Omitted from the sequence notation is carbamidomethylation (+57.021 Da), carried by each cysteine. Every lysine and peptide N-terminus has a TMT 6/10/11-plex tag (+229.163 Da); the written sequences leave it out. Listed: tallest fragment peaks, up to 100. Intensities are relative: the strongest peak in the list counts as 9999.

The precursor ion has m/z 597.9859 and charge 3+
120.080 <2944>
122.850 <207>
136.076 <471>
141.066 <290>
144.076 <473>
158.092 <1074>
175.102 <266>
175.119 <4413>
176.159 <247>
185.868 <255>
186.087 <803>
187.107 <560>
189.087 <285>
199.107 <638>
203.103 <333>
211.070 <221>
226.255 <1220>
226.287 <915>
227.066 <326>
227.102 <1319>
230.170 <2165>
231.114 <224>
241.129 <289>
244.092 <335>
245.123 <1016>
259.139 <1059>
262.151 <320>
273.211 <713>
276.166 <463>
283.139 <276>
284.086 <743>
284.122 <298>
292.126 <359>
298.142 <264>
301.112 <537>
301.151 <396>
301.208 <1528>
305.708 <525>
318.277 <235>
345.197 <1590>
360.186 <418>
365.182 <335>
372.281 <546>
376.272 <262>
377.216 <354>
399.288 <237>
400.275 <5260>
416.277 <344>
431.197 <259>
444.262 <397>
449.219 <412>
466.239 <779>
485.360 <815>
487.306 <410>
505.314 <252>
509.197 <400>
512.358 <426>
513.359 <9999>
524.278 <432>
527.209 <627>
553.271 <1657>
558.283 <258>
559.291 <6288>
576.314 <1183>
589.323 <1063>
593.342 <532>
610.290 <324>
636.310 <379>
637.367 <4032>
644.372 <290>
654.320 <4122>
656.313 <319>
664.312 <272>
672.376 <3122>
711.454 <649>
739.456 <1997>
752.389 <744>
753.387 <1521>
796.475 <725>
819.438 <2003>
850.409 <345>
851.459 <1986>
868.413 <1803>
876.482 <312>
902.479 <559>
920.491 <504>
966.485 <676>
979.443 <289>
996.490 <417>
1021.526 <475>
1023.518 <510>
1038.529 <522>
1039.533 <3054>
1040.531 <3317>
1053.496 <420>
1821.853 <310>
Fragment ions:
175.119 y1
262.151 y2
466.239 y4
553.271 y5
654.320 y6
753.387 y7
868.413 y8
1053.496 y10
301.208 b1
400.275 b2
513.359 b3
739.456 b5
796.475 b6
158.092 y1-NH3
245.123 y2-NH3
636.310 y6-H2O
850.409 y8-H2O
979.443 y9-NH3
273.211 a1
372.281 a2
485.360 a3
711.454 a5
186.087 GQ internal
189.087 TS internal
199.107 PE-CO internal
227.102 PE internal
244.092 QD internal
284.122 PEG internal
292.126 SGF internal
301.112 GQD internal
527.209 PEGQD internal
120.080 immonium F
230.170 whole tag
Hits:
1. AVLPEGQDVTSGFSR (very strong, 99%)
PTMs: only the fixed ones
Molecular formula: C75[13C]4H127N20[15N]O26
Theoretical neutral mass: 1790.9366 Da
Precursor error: -0.4 ppm
Matched intensity: 50%
Source protein: tRNA (guanine(37)-N(1))-methyltransferase (TRMT5, Q32P41)
Observed mass: 1790.936 Da

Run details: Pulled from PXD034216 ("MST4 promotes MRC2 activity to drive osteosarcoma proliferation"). The sample material stems from Homo sapiens. The sample: strain: SaOS-2; material: osteosarcoma cells; tmt mix: MST4 overexpression and empty vector control, three replicates each. Cleaved with trypsin. How were the spectra acquired? On Orbitrap Fusion, using HCD.